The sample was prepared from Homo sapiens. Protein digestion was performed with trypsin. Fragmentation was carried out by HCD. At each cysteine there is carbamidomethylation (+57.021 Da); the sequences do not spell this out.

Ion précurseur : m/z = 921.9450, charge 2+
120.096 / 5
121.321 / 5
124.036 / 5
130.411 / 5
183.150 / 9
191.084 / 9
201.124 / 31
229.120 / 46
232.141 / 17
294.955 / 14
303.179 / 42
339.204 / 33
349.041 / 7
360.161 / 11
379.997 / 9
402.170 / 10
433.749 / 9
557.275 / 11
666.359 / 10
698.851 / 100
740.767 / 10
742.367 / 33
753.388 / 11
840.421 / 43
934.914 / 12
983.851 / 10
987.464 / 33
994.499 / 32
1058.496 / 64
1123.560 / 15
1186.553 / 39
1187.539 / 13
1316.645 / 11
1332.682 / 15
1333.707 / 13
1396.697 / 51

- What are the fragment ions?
  m/z 232.141: y2
m/z 303.179: y3
m/z 666.359: y6
m/z 753.388: y7
m/z 840.421: y8
m/z 987.464: y9
m/z 1058.496: y10
m/z 1186.553: y11
m/z 1396.697: y13
m/z 698.851: y13++
m/z 742.367: y14++
m/z 229.120: b2
m/z 360.161: b3
m/z 994.499: y10-CH4SO
m/z 201.124: a2
m/z 339.204: internal-PLQ
m/z 557.275: internal-PLQAM[Oxidation]

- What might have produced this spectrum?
  EVMSPLQAM[Oxidation]SSYTVAGR
Confidence: 99%

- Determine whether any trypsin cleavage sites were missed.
  There are none.

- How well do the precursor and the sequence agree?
  Theory gives m/z 921.9399; the error is then +5.6 ppm.

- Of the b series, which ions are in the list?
  b2 and b3.